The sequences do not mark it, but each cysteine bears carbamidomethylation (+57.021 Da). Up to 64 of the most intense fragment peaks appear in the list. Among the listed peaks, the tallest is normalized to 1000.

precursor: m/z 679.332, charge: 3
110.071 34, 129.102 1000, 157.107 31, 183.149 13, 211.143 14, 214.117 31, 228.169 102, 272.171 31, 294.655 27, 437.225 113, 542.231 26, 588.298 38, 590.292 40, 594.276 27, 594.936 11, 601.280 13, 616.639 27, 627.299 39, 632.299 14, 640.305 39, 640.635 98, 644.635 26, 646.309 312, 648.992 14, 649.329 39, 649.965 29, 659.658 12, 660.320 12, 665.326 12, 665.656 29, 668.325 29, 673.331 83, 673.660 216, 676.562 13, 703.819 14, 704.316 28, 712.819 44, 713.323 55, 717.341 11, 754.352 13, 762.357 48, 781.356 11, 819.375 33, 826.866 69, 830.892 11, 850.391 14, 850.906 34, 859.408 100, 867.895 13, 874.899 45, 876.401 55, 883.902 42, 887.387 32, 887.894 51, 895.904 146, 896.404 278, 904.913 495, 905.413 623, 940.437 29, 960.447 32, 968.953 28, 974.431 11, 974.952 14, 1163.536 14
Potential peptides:
1. VKGNNVYCLDRECRPR (99%)
Theoretical neutral mass: 2034.9840 Da | Protein match: Coatomer subunit alpha (COPA, P53621) | Species: Homo sapiens | Measured neutral mass: 2034.974 Da
Peak identities: y2 +PR = 272.171; y4 +CR = 588.298; y4(2+) = 294.655; y5 +E = 717.341; y6(2+) +R = 437.225; y10(2+) = 712.819; y11(2+) +V = 762.357; y12(2+) +N = 819.375; y13(2+) +N = 876.401; y14(2+) +G = 904.913; y15(2+) +K = 968.953; y15(3+) = 646.309; b2 +VK = 228.169; b10 = 1163.536; b11(2+) +R = 660.320; y1-H2O = 157.107; y10-H2O(2+) = 703.819; y10-NH3(2+) = 704.316; y13-NH3(2+) = 867.895; y14-H2O(2+) = 895.904; y14-NH3(2+) = 896.404; y15-NH3(2+) = 960.447; b2-NH3 = 211.143; precursor-H2O(3+) = 673.331; precursor-NH3(3+) = 673.660; y10(2+) isotope = 713.323; y14(2+) isotope = 905.413

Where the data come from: Sampled organism(s): Homo sapiens. Experimental condition: extract: whole proteome; method: triplex SILAC (light/medium/heavy), basic reversed-phase fractionation, Q Exactive; silac mix: light lenalidomide 1 uM, medium lenalidomide 10 uM, heavy DMSO; fraction: 23. Proteolytic enzyme: trypsin. Fragmentation: HCD.